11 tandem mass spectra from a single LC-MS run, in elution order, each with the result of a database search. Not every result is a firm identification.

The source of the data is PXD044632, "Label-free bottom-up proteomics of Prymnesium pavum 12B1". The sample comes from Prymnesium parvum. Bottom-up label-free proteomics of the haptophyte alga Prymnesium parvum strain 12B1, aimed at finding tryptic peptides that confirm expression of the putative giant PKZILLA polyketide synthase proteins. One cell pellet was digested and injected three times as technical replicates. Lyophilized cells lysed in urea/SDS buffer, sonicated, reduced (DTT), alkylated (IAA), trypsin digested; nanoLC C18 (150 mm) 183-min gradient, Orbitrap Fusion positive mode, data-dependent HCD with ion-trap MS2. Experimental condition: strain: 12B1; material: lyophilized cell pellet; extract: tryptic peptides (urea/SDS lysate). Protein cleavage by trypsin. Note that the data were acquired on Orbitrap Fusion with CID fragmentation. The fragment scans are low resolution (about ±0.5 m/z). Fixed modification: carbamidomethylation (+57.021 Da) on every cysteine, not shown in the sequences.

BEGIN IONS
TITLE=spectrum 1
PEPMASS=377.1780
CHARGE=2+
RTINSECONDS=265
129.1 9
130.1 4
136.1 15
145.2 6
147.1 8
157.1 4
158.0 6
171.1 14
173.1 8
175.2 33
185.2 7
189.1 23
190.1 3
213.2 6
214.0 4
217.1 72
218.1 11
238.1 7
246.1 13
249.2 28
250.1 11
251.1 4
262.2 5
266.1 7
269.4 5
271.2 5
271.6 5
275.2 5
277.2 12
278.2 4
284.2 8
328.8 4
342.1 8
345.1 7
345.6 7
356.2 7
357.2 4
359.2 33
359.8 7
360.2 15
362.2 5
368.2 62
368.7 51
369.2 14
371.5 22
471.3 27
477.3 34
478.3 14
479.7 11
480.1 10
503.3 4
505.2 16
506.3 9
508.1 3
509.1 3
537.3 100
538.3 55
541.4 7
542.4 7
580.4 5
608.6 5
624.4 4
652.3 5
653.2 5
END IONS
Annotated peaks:
175.2  y1
246.1  y2
505.2  y5
652.3  y6
249.2  b2
508.1  b5
157.1  y1-H2O
368.2  parent-H2O^2
Proposed peptide: TFGDSAR
Conf.: speculative

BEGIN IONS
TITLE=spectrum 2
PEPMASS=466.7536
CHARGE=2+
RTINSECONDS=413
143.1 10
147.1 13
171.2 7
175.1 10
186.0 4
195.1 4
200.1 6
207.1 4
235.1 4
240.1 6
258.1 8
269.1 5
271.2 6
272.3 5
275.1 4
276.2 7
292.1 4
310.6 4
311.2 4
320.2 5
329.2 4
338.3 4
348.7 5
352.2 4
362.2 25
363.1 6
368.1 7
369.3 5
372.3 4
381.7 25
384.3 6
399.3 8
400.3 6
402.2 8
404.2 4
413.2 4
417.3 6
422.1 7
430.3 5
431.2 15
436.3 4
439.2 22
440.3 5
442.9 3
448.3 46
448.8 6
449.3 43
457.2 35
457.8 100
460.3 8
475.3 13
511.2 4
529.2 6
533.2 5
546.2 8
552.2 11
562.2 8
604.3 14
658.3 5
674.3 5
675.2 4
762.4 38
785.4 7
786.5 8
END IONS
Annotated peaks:
147.1  y1
275.1  y2
475.3  y4
604.3  y5
762.4  y7
381.7  y7^2
171.2  b2
258.1  b3
658.3  b7
786.5  b8
240.1  b3-H2O
311.2  b4-H2O
143.1  a2
457.8  parent-H2O^2
Proposed peptide: GLSAEEAKK
Conf.: fair

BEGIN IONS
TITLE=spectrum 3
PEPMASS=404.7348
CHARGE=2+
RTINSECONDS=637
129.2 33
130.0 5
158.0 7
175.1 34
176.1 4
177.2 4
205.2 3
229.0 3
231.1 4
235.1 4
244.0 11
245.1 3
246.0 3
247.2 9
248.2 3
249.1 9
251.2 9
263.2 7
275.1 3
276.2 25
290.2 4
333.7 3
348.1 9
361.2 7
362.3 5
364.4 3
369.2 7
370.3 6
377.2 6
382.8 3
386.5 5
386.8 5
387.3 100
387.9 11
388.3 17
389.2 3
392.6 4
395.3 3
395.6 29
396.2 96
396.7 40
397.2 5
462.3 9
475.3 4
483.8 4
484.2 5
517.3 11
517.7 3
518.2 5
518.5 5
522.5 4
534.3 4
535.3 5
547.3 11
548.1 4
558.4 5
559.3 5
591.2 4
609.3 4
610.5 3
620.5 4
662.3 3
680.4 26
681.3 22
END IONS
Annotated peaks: -
Proposed peptide: unidentified

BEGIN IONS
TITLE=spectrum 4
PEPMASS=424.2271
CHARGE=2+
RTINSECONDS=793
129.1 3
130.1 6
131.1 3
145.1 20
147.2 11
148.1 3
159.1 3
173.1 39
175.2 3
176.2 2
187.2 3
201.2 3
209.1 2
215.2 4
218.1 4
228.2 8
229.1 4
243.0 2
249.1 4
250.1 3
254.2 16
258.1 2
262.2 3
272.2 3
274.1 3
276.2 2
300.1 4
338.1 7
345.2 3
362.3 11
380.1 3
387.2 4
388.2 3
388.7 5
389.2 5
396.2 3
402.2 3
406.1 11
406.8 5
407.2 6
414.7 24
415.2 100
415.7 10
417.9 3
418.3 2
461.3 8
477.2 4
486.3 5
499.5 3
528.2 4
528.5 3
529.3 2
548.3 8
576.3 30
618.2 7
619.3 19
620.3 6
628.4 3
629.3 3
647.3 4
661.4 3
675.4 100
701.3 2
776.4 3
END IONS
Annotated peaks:
147.2  y1
362.3  y3
461.3  y4
576.3  y5
675.4  y6
776.4  y7
173.1  b2
272.2  b3
387.2  b4
486.3  b5
129.1  y1-H2O
130.1  y1-NH3
345.2  y3-NH3
254.2  b3-H2O
145.1  a2
415.2  parent-H2O^2
Proposed peptide: ATVDVSQK
Conf.: good

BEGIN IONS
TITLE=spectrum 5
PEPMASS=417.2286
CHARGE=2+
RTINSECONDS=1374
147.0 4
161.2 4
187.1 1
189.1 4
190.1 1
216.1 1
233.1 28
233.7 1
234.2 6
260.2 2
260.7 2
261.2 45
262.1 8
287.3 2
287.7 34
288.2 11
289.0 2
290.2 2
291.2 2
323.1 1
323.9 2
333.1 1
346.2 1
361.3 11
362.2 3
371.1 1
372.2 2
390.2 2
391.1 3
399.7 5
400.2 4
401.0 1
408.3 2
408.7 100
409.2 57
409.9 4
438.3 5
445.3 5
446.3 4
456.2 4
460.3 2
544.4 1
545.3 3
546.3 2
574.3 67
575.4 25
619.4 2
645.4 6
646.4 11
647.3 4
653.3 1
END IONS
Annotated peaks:
147.0  y1
445.3  y4
645.4  y6
189.1  b2
574.3  b6
161.2  a2
361.3  a4
408.7  parent-H2O^2
575.4  b6 iso1
Proposed peptide: GMTVQGLK
Conf.: speculative

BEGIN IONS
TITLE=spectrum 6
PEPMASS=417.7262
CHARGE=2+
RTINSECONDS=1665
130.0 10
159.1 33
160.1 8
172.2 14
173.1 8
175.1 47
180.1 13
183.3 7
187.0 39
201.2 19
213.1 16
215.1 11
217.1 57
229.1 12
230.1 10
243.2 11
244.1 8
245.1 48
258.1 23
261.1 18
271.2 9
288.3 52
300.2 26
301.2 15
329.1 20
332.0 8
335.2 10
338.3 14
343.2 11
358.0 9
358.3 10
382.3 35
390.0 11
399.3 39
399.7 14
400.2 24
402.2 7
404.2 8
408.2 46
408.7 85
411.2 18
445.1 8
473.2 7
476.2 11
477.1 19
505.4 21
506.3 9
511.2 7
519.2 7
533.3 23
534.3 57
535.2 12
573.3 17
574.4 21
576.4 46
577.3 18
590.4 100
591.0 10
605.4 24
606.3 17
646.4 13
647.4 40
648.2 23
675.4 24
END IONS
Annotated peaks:
175.1  y1
477.1  y4
590.4  y5
245.1  b2
358.3  b3
445.1  b4
573.3  b5
217.1  a2
408.7  parent-H2O^2
Proposed peptide: MIISQSR
Conf.: tentative

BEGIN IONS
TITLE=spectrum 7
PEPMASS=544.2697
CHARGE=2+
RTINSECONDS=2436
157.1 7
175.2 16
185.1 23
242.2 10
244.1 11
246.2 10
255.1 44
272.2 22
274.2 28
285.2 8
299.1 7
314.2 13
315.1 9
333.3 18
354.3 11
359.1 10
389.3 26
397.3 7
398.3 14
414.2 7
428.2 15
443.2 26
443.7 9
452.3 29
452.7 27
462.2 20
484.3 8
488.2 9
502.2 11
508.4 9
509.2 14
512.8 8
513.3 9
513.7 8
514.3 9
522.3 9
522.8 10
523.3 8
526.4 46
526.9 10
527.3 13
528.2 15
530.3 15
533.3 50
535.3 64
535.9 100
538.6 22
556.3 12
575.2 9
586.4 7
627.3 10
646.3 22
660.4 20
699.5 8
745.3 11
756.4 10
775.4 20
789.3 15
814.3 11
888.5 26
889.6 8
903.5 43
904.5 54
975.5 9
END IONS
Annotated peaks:
175.2  y1
274.2  y2
389.3  y3
488.2  y4
660.4  y6
789.3  y7
903.5  y8
452.3  y8^2
185.1  b2
299.1  b3
428.2  b4
699.5  b7
814.3  b8
535.3  parent-H2O^2
Proposed peptide: AINEDGVDVR
Conf.: firm

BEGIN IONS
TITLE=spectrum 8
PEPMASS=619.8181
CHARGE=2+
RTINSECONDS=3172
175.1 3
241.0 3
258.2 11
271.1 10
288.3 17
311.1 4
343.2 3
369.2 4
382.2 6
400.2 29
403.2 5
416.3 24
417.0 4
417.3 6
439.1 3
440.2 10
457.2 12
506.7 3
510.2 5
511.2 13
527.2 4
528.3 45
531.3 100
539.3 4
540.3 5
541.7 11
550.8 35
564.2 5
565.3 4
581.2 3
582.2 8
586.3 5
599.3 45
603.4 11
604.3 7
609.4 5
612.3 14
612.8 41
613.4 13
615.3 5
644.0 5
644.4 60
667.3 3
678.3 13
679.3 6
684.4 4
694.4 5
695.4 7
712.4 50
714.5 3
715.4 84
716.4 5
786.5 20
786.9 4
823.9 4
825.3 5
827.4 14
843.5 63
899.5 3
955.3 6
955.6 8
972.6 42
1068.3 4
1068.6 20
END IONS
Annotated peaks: -
Proposed peptide: not identified

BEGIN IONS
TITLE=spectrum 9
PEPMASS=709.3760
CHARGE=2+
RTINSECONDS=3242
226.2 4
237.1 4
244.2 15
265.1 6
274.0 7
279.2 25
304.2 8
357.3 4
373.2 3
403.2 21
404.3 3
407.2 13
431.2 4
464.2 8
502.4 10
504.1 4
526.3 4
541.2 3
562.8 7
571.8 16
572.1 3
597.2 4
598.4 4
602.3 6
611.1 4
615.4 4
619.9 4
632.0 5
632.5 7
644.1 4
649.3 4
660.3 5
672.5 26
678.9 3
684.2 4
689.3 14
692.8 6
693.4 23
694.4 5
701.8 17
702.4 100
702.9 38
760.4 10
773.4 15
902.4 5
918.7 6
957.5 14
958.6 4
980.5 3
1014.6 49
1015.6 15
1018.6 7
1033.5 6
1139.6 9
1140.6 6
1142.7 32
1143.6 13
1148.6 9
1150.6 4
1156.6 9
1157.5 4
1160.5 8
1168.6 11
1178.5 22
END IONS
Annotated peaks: -
Proposed peptide: unknown

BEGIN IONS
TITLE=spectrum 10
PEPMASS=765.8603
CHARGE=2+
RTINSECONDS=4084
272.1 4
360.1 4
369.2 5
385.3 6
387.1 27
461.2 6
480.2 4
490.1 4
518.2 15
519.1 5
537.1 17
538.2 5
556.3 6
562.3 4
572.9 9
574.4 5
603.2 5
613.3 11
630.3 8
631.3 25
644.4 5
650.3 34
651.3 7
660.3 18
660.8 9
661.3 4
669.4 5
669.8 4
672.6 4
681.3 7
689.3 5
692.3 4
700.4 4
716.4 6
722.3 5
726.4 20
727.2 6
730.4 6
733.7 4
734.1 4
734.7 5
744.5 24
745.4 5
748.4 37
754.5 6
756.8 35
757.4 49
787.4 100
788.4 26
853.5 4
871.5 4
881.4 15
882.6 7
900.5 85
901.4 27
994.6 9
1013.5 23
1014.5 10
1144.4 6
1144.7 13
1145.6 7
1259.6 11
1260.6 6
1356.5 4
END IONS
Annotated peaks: -
Proposed peptide: none found

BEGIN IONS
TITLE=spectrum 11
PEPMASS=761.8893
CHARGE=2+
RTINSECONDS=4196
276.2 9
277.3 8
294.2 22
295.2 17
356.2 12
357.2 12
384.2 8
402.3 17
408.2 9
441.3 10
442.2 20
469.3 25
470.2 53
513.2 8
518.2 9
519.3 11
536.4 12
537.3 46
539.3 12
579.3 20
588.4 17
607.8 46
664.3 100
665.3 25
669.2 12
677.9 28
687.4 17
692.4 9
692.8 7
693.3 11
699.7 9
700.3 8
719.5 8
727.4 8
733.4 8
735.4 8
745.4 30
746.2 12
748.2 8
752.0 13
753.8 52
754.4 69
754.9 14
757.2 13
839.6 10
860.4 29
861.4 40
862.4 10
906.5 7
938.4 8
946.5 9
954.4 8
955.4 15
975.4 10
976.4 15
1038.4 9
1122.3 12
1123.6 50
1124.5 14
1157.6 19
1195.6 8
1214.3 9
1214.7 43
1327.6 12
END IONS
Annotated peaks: -
Proposed peptide: none found